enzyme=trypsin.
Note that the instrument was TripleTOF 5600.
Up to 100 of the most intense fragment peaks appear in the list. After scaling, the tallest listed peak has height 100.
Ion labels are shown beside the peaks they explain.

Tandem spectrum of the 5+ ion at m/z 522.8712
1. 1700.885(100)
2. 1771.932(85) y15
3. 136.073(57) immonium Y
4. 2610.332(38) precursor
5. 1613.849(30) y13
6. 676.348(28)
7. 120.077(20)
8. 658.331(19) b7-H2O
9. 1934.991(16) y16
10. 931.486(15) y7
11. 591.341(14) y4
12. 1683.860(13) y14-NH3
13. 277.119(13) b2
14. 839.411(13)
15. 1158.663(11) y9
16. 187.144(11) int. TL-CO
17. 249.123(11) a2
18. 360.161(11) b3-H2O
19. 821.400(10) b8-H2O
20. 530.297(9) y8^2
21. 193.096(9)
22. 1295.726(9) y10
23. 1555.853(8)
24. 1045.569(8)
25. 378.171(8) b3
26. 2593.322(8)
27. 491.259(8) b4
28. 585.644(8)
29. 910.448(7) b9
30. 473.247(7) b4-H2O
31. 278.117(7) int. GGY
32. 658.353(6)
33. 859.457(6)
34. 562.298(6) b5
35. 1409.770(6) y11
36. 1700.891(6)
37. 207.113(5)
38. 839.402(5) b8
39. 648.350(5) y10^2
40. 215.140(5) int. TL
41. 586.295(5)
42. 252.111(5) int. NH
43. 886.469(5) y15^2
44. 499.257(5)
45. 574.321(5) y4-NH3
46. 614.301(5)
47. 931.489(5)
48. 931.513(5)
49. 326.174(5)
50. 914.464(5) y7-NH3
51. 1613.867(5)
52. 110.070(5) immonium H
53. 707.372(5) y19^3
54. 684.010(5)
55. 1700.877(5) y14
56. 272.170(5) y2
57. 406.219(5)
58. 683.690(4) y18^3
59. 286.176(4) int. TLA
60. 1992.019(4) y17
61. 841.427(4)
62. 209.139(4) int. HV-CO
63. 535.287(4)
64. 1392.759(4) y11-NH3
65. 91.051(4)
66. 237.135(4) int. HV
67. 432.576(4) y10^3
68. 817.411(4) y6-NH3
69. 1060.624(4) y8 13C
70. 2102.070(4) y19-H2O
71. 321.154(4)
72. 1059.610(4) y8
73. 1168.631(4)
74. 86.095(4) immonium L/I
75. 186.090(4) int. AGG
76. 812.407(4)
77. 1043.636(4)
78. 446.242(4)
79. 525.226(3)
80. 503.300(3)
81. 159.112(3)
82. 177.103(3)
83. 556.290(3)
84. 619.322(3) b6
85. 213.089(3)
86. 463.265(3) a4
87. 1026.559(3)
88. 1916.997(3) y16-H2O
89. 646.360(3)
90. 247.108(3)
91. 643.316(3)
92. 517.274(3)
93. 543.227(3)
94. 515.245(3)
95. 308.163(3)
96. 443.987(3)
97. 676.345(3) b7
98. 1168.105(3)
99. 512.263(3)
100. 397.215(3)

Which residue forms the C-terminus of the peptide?
R (arginine).

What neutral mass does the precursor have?
Taking the proton mass 1.00728 off the m/z and then multiplying by 5 gives 2609.320 Da.

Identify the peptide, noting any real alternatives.
FETLAGGYASGFNHVKPNEYRPR
Confidence: confident, 99%
Alternative assignments: nothing close

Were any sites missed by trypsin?
No site was missed.